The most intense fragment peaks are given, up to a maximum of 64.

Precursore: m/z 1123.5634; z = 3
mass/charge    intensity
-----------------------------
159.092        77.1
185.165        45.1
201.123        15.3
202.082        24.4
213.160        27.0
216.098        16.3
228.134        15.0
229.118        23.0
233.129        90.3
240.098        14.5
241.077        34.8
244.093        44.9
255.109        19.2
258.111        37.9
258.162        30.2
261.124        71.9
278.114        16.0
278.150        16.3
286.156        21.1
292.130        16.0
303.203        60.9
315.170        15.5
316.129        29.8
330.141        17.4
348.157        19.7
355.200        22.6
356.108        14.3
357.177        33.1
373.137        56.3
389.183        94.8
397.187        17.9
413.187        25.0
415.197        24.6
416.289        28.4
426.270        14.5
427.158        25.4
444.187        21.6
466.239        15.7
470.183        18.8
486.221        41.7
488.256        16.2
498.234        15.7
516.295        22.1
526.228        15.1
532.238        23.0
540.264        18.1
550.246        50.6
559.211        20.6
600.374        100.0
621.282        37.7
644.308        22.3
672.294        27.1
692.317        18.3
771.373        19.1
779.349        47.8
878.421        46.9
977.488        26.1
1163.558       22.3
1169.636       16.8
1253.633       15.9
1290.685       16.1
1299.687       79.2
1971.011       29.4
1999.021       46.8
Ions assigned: {"303.203": "y3 +GVK", "416.289": "y4 +L", "600.374": "y6 +PS", "1169.636": "y22^2", "1299.687": "y24^2 +PY", "229.118": "b2 +LD", "357.177": "b3 +Q", "486.221": "b4 +E", "672.294": "b5 +W", "771.373": "b6 +V", "1290.685": "y24-H2O^2", "201.123": "a2", "644.308": "a5", "348.157": "internal PYS", "355.200": "internal PSLG", "373.137": "internal DQE", "397.187": "internal EWV-H2O", "415.197": "internal EWV", "444.187": "internal QEW", "159.092": "immonium W"}
Best candidate: LDQEWVPYSTTASLYIRPTFIGTEPSLGVK
Match confidence: 0.90
Also possible: nothing close
Modifications: none; Molecular formula: C156H238N36O47; Calculated mass: 3367.7340 Da; Error: -19.5 ppm; Share of listed intensity explained: 36%; Protein: Branched-chain-amino-acid aminotransferase (BCAT1, A0ABI7XPE7); Order taken from the database: L1-D2, P7-Y8, S9-E24, P25-S26, G28-K30

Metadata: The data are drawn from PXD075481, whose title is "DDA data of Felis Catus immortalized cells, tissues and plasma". Taxonomy: Felis catus. The sample: material: brain tissue; health: healthy. The proteins were cleaved with trypsin. The mass spectrometer used was Q Exactive HF, with HCD as the fragmentation method.